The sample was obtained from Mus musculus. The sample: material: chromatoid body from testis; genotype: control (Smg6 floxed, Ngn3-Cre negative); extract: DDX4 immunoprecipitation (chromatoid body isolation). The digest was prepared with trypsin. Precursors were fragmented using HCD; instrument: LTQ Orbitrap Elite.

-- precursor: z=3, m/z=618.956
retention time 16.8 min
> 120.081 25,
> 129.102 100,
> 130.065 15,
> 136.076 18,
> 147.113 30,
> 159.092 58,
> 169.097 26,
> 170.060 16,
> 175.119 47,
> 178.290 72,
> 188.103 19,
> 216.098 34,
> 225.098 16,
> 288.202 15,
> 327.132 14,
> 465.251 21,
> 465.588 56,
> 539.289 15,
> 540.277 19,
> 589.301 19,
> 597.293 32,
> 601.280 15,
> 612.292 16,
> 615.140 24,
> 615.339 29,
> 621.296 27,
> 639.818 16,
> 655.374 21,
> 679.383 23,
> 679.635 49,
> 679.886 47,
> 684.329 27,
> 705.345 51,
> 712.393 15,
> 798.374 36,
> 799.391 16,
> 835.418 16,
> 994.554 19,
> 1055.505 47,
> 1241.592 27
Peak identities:
175.12 → y1 +R
540.28 → y4 +PMH
597.29 → y5 +G
684.33 → y6 +S
798.37 → y7 +N
1055.51 → y10 +GSL
1241.59 → y11 +W
621.30 → y11(2+)
705.35 → y13(2+) +PA
216.10 → b2 +NT
612.29 → y11-H2O(2+)
327.13 → b3-H2O
188.10 → a2
159.09 → Imm-W
Sequence: NTETPAWGSLNSGPMHR (prob. 0.99)
Modifications: none
Elemental formula: C78H119N25O26S
Monoisotopic mass: 1853.8479 Da
Backbone bonds with an ion: 9 of 16
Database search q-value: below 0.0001
Protein: Nuclear pore complex protein Nup50 (Nup50l, Q3V2K7)
Taxon: Mus musculus
Residues the ladder does not order: N1-T2, E3-T4, P5-A6, G8-L10, P14-H16